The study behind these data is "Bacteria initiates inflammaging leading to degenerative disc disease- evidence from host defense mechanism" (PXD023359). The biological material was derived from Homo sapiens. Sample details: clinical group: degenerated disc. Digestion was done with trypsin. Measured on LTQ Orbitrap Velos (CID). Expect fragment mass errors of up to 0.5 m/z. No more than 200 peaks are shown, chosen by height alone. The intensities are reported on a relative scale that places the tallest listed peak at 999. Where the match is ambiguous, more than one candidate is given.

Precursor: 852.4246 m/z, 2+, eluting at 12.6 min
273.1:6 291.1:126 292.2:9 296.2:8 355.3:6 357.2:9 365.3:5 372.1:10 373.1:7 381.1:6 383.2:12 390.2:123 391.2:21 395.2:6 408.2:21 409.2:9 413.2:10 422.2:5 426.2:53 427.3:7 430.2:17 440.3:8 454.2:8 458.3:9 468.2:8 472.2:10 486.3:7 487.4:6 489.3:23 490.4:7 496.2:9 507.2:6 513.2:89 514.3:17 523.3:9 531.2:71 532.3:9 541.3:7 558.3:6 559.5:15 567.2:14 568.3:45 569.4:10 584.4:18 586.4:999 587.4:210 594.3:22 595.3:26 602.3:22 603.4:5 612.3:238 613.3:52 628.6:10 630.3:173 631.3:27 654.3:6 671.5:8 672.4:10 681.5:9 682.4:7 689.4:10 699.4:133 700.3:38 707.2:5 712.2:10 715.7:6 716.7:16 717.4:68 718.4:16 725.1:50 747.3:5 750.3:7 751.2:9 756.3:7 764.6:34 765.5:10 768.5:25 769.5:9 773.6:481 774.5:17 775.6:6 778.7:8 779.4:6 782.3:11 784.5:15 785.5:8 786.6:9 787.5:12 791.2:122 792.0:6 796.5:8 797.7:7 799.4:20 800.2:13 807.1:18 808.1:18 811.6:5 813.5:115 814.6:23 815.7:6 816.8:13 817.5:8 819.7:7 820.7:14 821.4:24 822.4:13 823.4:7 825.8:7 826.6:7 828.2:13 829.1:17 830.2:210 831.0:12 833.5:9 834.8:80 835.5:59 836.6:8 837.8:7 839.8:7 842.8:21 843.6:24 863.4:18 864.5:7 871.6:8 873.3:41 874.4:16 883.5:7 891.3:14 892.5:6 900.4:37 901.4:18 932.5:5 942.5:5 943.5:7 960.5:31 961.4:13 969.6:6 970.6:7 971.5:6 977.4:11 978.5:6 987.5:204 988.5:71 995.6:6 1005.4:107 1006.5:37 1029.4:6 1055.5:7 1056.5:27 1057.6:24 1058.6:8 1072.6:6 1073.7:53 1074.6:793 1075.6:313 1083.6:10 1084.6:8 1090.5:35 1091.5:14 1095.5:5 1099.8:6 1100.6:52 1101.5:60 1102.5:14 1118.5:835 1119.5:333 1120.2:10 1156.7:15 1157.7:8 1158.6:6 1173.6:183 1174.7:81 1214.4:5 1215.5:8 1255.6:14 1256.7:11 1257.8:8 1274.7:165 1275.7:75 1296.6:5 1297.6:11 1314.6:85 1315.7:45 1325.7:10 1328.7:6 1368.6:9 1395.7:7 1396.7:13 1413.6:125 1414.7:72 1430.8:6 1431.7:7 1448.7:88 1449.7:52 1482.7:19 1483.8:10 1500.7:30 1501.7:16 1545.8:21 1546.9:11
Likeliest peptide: [Carbamidomethyl]-TPC[Propionamide]TVSC[Propionamide]NIPVVSGK, probability 0.85
Chemical formula: C71H122N20O24S2; Precursor mass error: -2.1 ppm; Backbone bonds with an ion: 13 of 14; Precursor neutral mass: 1702.835 Da; Stretches of unproven order: G14-K15
Fragment assignments: 291.1: y3; 390.2: y4; 391.2: y4 13C; 489.3: y5; 490.4: y5 13C; 513.2: b4-H2O; 514.3: b4-H2O 13C; 531.2: b4; 532.3: b4 13C; 568.3: y6-H2O; 586.4: y6; 587.4: y6 13C; 602.3: a5; 612.3: b5-H2O; 613.3: b5-H2O 13C; 630.3: b5; 631.3: b5 13C; 699.4: y7 or b6-H2O; 717.4: b6; 718.4: b6 13C; 725.1: y13^2+; 773.6: y14^2+; 813.5: y8; 814.6: y8 13C; 843.6: parent-H2O^2+; 873.3: b7-H2O; 874.4: b7-H2O 13C; 987.5: y9; 988.5: y9 13C; 1005.4: b8; 1006.5: b8 13C; 1056.5: y10-H2O; 1074.6: y10; 1075.6: y10 13C; 1090.5: a9; 1100.6: b9-H2O; 1101.5: b9-NH3; 1102.5: b9-NH3 13C; 1118.5: b9; 1119.5: b9 13C; 1173.6: y11; 1174.7: y11 13C; 1274.7: y12; 1275.7: y12 13C; 1314.6: b11; 1315.7: b11 13C; 1413.6: b12; 1414.7: b12 13C; 1448.7: y13; 1449.7: y13 13C; 1500.7: b13; 1501.7: b13 13C; 1545.8: y14; 1546.9: y14 13C